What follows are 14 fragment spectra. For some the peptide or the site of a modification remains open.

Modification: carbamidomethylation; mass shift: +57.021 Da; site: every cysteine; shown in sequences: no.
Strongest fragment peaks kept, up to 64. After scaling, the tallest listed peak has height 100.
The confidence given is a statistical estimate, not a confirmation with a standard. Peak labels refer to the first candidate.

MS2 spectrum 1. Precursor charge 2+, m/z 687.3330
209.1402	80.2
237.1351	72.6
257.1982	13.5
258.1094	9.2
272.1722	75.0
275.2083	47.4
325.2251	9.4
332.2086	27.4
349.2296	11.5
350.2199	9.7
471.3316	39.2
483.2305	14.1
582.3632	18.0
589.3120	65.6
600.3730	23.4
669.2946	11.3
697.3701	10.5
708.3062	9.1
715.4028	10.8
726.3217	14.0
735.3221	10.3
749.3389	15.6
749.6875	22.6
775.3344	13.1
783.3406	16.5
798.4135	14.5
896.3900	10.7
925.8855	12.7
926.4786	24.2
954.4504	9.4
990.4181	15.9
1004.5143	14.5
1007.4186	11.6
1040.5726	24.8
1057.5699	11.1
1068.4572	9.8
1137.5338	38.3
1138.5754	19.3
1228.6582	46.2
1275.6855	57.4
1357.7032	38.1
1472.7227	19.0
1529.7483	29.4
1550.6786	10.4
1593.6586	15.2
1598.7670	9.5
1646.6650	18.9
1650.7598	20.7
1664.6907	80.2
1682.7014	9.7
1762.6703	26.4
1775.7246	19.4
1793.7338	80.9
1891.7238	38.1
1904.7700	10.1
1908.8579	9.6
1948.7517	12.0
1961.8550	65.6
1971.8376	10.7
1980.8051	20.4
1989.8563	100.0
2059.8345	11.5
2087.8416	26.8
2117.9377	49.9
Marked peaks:
mz,ion
272.1722,y2 +PR
896.3900,y8
1137.5338,y10 +LQ
237.1351,b2 +HV
350.2199,b3 +L
697.3701,y7-H3PO4
798.4135,y8-H3PO4
926.4786,y9-H3PO4
1007.4186,y9-NH3
332.2086,b3-H2O
1004.5143,b10-H3PO4
209.1402,a2
Leading candidate: HVLQTAVADS[+79.9663]PR, probability 85%
PTMs: phosphorylation on S10
Monoisotopic mass: 1372.6500 Da
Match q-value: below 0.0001
Protein match: Treslin (TICRR, Q7Z2Z1)

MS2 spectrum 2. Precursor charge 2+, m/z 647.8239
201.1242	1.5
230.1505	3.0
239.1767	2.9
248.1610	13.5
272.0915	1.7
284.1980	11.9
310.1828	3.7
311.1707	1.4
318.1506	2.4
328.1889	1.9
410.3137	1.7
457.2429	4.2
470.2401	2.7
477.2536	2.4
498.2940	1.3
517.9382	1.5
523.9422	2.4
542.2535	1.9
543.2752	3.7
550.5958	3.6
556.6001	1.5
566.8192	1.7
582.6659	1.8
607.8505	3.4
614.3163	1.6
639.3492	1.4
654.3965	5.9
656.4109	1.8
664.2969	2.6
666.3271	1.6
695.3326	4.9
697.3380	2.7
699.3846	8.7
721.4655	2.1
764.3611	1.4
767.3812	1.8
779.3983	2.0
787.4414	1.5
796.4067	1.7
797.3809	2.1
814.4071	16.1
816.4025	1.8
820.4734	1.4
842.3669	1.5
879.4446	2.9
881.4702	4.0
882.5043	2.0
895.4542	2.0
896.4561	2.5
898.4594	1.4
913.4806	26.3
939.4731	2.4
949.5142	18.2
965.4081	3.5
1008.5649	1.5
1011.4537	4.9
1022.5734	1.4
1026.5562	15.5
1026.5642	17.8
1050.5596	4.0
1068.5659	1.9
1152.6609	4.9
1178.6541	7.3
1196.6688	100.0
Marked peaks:
mz,ion
248.1610,y2 +TK
1011.4537,y8
284.1980,b3 +GLL
498.2940,b5 +VD
654.3965,b6 +R
230.1505,y2-H2O
543.2752,y5-H3PO4
699.3846,y6-H3PO4
814.4071,y7-H3PO4
913.4806,y8-H3PO4
457.2429,y8-H3PO4²⁺
1026.5562,y9-H3PO4
820.4734,b8-H3PO4
949.5142,b9-H3PO4
1050.5596,b10-H3PO4
328.1889,internal LVD
Leading candidate: GLLVDRPS[+79.9663]ETK, probability 98%
PTMs: phosphorylation on S8
Monoisotopic mass: 1293.6330 Da
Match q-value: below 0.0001
Protein match: Apoptotic chromatin condensation inducer in the nucleus (ACIN1, Q9UKV3)

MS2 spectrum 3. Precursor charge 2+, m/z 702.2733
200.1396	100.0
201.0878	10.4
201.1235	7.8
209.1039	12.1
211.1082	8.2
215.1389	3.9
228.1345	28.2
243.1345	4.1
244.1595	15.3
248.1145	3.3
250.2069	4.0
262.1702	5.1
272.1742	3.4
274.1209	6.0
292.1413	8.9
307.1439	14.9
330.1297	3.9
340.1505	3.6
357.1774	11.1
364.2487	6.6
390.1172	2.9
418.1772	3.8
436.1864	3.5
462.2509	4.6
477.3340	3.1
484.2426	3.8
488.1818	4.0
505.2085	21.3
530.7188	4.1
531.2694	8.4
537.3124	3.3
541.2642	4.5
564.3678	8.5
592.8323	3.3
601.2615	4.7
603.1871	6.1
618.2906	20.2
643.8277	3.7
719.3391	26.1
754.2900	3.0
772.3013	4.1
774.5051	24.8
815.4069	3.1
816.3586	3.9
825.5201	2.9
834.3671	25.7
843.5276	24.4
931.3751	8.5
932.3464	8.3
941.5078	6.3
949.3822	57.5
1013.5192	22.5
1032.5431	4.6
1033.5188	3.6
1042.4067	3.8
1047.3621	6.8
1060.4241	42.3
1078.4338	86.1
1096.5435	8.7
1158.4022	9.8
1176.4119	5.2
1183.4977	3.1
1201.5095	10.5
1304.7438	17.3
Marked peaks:
mz,ion
307.1439,y2 +CK
436.1864,y3 +E
603.1871,y4 +S[+79.9663]
932.3464,y7 +DTL
1047.3621,y8 +D
1176.4119,y9 +E
228.1345,b2 +NL
357.1774,b3 +E
418.1772,y3-H2O
505.2085,y4-H3PO4
618.2906,y5-H3PO4
719.3391,y6-H3PO4
834.3671,y7-H3PO4
1078.4338,y9-H3PO4
1158.4022,y9-H2O
211.1082,b2-NH3
340.1505,b3-NH3
200.1396,a2
215.1389,internal TL
243.1345,internal LE
Leading candidate: NLEDDTLS[+79.9663]ECK, probability 99%
PTMs: phosphorylation on S8
Monoisotopic mass: 1402.5323 Da
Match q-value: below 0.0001
Protein match: Zinc finger protein 638 (ZNF638, Q14966)

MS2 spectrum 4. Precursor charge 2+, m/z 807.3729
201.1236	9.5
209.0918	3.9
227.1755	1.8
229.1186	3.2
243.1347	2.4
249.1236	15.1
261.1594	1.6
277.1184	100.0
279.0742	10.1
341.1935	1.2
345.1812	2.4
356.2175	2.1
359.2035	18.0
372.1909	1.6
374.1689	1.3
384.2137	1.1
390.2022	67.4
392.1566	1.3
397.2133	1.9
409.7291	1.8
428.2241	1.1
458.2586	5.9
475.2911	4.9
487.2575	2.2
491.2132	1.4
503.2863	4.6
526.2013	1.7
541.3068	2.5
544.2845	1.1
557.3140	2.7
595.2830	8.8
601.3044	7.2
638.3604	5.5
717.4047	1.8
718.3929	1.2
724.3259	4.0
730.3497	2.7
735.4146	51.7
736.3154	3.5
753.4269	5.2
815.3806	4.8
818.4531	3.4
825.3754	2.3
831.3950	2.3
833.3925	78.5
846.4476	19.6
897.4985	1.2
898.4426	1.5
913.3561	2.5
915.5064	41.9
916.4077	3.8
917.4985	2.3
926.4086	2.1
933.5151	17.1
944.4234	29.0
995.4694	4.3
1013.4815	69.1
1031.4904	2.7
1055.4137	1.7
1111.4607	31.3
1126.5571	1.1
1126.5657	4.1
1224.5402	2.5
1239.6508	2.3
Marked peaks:
mz,ion
359.2035,y3 +PSR
526.2013,y4 +S[+79.9663]
833.3925,y7 +PPL
1111.4607,y9 +PT[+79.9663]
1224.5402,y10 +L
277.1184,b2 +FE
390.2022,b3 +L
503.2863,b4 +L
341.1935,y3-H2O
428.2241,y4-H3PO4
541.3068,y5-H3PO4
638.3604,y6-H3PO4
735.4146,y7-H3PO4
815.3806,y7-H2O
1013.4815,y9-H3PO4
1126.5657,y10-H3PO4
1239.6508,y11-H3PO4
372.1909,b3-H2O
249.1236,a2
475.2911,a4
227.1755,internal LL
243.1347,internal EL
279.0742,internal PT[+79.9663]
356.2175,internal ELL
392.1566,internal LPT[+79.9663]
Leading candidate: FELLPT[+79.9663]PPLS[+79.9663]PSR, probability 98%
PTMs: phosphorylation on T6 and phosphorylation on S10
Monoisotopic mass: 1612.7303 Da
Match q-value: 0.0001

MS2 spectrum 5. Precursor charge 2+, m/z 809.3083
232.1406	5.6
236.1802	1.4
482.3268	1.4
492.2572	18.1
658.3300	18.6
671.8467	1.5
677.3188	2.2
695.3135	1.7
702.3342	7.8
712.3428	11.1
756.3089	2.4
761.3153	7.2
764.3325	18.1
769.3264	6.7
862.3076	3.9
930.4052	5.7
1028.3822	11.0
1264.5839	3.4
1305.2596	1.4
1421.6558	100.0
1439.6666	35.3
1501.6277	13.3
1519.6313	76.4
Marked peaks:
mz,ion
232.1406,y2 +GR
492.2572,y4 +PY
756.3089,y6 +PS[+79.9663]
695.3135,b7
862.3076,b8 +S[+79.9663]
658.3300,y6-H3PO4
764.3325,b8-H3PO4
1028.3822,b10-H3PO4
Leading candidate: SGSYSGRS[+79.9663]PS[+79.9663]PYGR, probability 85%
PTMs: phosphorylation on S8 and phosphorylation on S10
Monoisotopic mass: 1616.6022 Da
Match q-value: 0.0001
Protein match: Cyclin-dependent kinase 12 (CDK12, Q9NYV4)

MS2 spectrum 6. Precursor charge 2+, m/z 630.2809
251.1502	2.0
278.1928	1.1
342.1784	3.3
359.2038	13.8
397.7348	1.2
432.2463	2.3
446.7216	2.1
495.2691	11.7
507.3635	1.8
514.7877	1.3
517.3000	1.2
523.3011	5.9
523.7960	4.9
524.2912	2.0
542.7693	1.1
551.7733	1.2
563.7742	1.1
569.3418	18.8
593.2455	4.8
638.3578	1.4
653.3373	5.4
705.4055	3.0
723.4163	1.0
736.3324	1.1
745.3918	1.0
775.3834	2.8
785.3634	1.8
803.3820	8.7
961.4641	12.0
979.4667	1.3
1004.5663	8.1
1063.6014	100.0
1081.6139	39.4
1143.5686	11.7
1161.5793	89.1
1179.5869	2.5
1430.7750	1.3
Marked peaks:
mz,ion
359.2038,y3 +PSR
569.3418,y5 +PL
736.3324,y6 +S[+79.9663]
446.7216,y7²⁺ +R
979.4667,y8 +S
342.1784,y3-NH3
638.3578,y6-H3PO4
397.7348,y7-H3PO4²⁺
961.4641,y8-H2O
593.2455,b5-H3PO4
803.3820,b7-H3PO4
Leading candidate: S[+79.9663]LSRS[+79.9663]PLPSR, probability 65%; SLS[+79.9663]RS[+79.9663]PLPSR, probability 35%
The site of the modification is ambiguous.
Protein match: Cyclin-dependent kinase 12 (CDK12, Q9NYV4)

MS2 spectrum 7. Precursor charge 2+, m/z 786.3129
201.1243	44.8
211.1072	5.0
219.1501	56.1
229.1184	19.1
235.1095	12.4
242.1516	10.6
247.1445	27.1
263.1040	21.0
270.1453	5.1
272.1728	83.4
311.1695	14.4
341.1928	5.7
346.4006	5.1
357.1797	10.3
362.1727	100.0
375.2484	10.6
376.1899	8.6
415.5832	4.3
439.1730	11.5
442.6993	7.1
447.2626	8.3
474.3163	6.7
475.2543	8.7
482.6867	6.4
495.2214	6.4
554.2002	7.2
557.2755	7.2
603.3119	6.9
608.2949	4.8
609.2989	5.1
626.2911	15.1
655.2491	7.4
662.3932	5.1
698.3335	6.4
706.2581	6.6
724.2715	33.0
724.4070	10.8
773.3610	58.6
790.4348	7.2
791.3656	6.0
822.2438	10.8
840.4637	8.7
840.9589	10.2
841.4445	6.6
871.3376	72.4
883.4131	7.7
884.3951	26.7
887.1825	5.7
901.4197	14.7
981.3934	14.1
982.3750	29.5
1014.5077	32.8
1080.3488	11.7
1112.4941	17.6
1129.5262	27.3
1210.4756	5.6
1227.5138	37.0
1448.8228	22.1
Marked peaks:
mz,ion
272.1728,y2 +PR
439.1730,y3 +S[+79.9663]
554.2002,y4 +D
655.2491,y5 +T
822.2438,y6 +S[+79.9663]
1210.4756,y9 +LQF
247.1445,b2 +VF
362.1727,b3 +D
475.2543,b4 +L
603.3119,b5 +Q
341.1928,y3-H3PO4
557.2755,y5-H3PO4
724.2715,y6-H3PO4
871.3376,y7-H3PO4
1080.3488,y8-NH3
1112.4941,y9-H3PO4
1227.5138,y10-H3PO4
219.1501,a2
447.2626,a4
201.1243,internal DL-CO
229.1184,internal DL
235.1095,internal FD-CO
242.1516,internal LQ
263.1040,internal FD
357.1797,internal DLQ
376.1899,internal FDL
Leading candidate: VFDLQFS[+79.9663]TDS[+79.9663]PR, probability 98%
PTMs: phosphorylation on S7 and phosphorylation on S10
Monoisotopic mass: 1570.6106 Da
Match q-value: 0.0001
Protein match: Condensin complex subunit 2 (NCAPH, Q15003)

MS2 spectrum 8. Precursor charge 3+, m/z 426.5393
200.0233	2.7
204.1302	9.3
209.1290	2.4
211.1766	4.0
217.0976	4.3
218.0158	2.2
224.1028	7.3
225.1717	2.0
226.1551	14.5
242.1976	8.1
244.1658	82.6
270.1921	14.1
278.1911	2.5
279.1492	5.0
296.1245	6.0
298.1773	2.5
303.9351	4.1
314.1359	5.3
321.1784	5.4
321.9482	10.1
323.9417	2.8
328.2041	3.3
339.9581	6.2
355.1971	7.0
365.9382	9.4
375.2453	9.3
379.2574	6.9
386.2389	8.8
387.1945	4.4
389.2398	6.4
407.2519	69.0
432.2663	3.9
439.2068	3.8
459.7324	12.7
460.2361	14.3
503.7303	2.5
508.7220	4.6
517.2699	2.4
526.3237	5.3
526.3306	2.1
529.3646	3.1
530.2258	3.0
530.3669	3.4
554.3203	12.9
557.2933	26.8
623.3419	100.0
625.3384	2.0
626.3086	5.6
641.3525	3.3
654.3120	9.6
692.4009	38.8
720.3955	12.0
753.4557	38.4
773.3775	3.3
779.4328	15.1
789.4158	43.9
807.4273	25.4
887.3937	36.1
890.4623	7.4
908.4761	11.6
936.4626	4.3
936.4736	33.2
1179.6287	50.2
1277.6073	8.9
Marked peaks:
mz,ion
244.1658,y2 +PK
460.2361,y4 +SE
557.2933,y5 +P
279.1492,y5²⁺
270.1921,b2 +RI
407.2519,b3 +H
204.1302,b3²⁺
554.3203,b4 +F
226.1551,y2-H2O
355.1971,y3-H2O
626.3086,y6-H3PO4
773.3775,y7-H3PO4
387.1945,y7-H3PO4²⁺
389.2398,b3-H2O
623.3419,b5-H3PO4
720.3955,b6-H3PO4
807.4273,b7-H3PO4
887.3937,b7-H2O
936.4736,b8-H3PO4
508.7220,b8-H2O²⁺
517.2699,b9-H3PO4²⁺
242.1976,a2
379.2574,a3
526.3237,a4
1277.6073,precursor
296.1245,internal PSE-H2O
314.1359,internal PSE
Leading candidate: RIHFS[+79.9663]PSEPK, probability 99%
PTMs: phosphorylation on S5
Monoisotopic mass: 1276.5965 Da
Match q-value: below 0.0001
Protein match: Abnormal spindle-like microcephaly-associated protein (ASPM, Q8IZT6)

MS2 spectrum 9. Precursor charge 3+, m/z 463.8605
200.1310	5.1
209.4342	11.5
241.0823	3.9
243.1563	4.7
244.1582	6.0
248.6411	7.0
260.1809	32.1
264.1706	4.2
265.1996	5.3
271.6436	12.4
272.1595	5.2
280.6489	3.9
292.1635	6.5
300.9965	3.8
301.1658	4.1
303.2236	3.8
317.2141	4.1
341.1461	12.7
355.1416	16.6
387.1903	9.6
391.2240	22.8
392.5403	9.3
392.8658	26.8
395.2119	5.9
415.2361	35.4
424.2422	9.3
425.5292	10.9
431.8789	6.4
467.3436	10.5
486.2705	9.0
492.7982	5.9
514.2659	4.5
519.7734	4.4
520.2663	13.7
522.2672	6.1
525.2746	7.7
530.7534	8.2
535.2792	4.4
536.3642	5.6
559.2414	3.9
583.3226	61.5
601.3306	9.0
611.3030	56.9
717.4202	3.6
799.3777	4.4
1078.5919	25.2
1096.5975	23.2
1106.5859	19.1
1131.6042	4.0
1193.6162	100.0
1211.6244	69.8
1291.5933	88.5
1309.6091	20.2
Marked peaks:
mz,ion
341.1461,y5²⁺
271.6436,b4²⁺
355.1416,b5²⁺ +S[+79.9663]
486.2705,y4-H3PO4
583.3226,y5-H3PO4
292.1635,y5-H3PO4²⁺
611.3030,b5-H3PO4
559.2414,b9-H3PO4²⁺
Leading candidate: DNRRS[+79.9663]PS[+79.9663]LER, probability 90%
PTMs: phosphorylation on S5 and phosphorylation on S7
Monoisotopic mass: 1388.5599 Da
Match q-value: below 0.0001
Protein match: Ribonuclease 3 (DROSHA, Q9NRR4)

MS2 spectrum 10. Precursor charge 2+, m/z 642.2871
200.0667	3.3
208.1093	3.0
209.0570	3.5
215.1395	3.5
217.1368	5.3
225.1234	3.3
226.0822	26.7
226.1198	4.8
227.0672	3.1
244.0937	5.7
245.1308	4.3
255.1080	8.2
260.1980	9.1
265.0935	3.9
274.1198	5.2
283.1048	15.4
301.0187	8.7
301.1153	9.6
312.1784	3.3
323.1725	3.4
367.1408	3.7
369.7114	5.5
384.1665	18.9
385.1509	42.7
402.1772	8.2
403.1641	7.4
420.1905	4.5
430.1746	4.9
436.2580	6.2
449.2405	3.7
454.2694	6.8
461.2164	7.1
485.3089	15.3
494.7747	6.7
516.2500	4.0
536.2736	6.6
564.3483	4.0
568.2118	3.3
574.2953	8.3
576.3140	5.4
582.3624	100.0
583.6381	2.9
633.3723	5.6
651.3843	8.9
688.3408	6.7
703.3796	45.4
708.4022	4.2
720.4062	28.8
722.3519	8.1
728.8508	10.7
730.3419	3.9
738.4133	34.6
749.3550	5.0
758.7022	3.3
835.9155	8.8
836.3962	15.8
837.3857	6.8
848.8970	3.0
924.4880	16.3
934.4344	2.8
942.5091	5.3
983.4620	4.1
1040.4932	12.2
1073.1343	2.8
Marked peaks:
mz,ion
260.1980,y2 +IK
485.3089,y4 +PQ
582.3624,y5 +P
749.3550,y6 +S[+79.9663]
836.3962,y7 +S
983.4620,y8 +F
1040.4932,y9 +G
244.0937,b2 +EN
301.1153,b3 +G
651.3843,y6-H3PO4
738.4133,y7-H3PO4
369.7114,y7-H3PO4²⁺
942.5091,y9-H3PO4
226.0822,b2-H2O
227.0672,b2-NH3
283.1048,b3-H2O
430.1746,b4-H2O
226.1198,internal PQ
323.1725,internal PPQ
436.2580,internal PPQI
Leading candidate: ENGFSS[+79.9663]PPQIK, probability 98%
PTMs: phosphorylation on S6
Monoisotopic mass: 1282.5595 Da
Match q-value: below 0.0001
Protein match: DNA topoisomerase 1 (TOP1, P11387)

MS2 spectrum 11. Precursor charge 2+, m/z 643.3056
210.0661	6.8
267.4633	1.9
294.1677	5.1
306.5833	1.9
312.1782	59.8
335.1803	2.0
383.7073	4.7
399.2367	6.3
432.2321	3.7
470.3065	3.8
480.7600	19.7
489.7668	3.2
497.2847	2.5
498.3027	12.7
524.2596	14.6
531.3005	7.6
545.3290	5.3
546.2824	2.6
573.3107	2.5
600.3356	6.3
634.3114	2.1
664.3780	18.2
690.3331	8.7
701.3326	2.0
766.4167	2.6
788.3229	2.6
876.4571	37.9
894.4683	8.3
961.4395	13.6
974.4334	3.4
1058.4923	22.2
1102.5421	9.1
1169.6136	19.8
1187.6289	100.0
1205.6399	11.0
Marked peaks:
mz,ion
312.1782,y2 +HR
524.2596,y4 +PD
788.3229,y6 +PS[+79.9663]
399.2367,b3 +LER
498.3027,b4 +V
974.4334,b8
294.1677,y2-H2O
690.3331,y6-H3PO4
664.3780,b6-H3PO4
876.4571,b8-H3PO4
470.3065,a4
634.3114,precursor-H2O²⁺
Leading candidate: LERVPS[+79.9663]PDHR, probability 90%
PTMs: phosphorylation on S6
Monoisotopic mass: 1284.5976 Da
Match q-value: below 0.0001
Protein match: Pre-mRNA-splicing factor 38A (PRPF38A, Q8NAV1)

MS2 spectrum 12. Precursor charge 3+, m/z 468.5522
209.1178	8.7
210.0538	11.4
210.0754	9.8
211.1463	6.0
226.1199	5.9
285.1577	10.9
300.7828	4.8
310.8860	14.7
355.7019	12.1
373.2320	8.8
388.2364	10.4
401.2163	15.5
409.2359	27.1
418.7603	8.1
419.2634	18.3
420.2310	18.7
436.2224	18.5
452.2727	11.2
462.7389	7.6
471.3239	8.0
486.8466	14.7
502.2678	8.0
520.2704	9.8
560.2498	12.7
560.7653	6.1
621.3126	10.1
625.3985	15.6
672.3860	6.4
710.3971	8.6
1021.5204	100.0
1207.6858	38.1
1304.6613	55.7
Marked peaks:
mz,ion
401.2163,y3 +PER
560.2498,y10²⁺
285.1577,b3 +NGL
462.7389,y9-H3PO4²⁺
1021.5204,y10-H3PO4
Leading candidate: NGLPGSRPGS[+79.9663]PER, probability 75%; NGLPGS[+79.9663]RPGSPER, probability 15%
The site of the modification is ambiguous.
Protein match: Histone acetyltransferase KAT5 (KAT5, Q92993)

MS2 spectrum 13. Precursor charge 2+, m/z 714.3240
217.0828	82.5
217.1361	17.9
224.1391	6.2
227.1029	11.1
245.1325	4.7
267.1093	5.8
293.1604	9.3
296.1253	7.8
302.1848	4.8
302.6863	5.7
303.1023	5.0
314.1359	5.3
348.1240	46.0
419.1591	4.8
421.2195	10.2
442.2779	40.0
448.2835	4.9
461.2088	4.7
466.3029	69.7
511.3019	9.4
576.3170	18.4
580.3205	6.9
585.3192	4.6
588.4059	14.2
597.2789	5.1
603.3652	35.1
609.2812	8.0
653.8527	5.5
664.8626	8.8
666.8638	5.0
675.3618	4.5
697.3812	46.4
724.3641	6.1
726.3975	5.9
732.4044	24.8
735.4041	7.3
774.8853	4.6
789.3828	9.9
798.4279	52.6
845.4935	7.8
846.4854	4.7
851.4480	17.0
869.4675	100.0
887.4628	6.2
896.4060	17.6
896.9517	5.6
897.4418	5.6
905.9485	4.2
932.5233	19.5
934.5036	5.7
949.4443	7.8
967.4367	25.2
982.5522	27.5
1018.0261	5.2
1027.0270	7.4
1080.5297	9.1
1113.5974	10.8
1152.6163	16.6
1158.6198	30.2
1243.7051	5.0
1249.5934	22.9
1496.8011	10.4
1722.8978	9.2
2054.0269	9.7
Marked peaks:
mz,ion
442.2779,y4
609.2812,y5 +S[+79.9663]
896.4060,y7 +TW
967.4367,y8 +A
1080.5297,y9 +I
217.0828,b2 +SE
348.1240,b3 +M
461.2088,b4 +I
511.3019,y5-H3PO4
697.3812,y6-H3PO4
798.4279,y7-H3PO4
869.4675,y8-H3PO4
982.5522,y9-H3PO4
1113.5974,y10-H3PO4
597.2789,y10-H2O²⁺
217.1361,internal MI-CO
245.1325,internal MI
Leading candidate: SEMIATWS[+79.9663]PAVR, probability 99%
PTMs: phosphorylation on S8
Monoisotopic mass: 1426.6316 Da
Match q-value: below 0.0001
Protein match: PAX-interacting protein 1 (PAXIP1, Q6ZW49)

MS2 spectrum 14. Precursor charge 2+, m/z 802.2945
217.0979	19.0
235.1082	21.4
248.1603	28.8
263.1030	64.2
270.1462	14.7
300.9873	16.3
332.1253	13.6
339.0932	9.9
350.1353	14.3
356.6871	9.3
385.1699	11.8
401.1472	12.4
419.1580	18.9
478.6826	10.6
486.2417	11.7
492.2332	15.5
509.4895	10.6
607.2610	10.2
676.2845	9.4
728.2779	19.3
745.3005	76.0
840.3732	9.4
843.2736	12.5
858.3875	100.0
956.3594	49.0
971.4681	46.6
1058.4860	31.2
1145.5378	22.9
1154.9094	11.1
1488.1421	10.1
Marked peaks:
mz,ion
248.1603,y2 +TK
492.2332,y4 +DE
607.2610,y5 +D
263.1030,b2 +FD
350.1353,b3 +S
676.2845,y6-H3PO4
843.2736,y7-H3PO4
956.3594,y8-H3PO4
478.6826,y8-H3PO4²⁺
332.1253,b3-H2O
419.1580,b4-H2O
235.1082,a2
Leading candidate: FDSSLLS[+79.9663]S[+79.9663]DDETK, probability 99%
PTMs: phosphorylation on S7 and phosphorylation on S8
Monoisotopic mass: 1602.5739 Da
Protein match: DNA excision repair protein ERCC-5 (ERCC5, P28715)

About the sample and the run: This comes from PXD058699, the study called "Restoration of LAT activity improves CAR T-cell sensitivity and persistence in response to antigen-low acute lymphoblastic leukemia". Sample species: Homo sapiens. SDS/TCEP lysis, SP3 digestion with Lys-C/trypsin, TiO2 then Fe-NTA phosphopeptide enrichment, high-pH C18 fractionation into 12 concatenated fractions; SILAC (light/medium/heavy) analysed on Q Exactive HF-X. Digestion was done with trypsin. Spectra were acquired on Q Exactive HF-X. Multiply charged fragments may be listed at their singly charged m/z, since the data were charge-deconvoluted.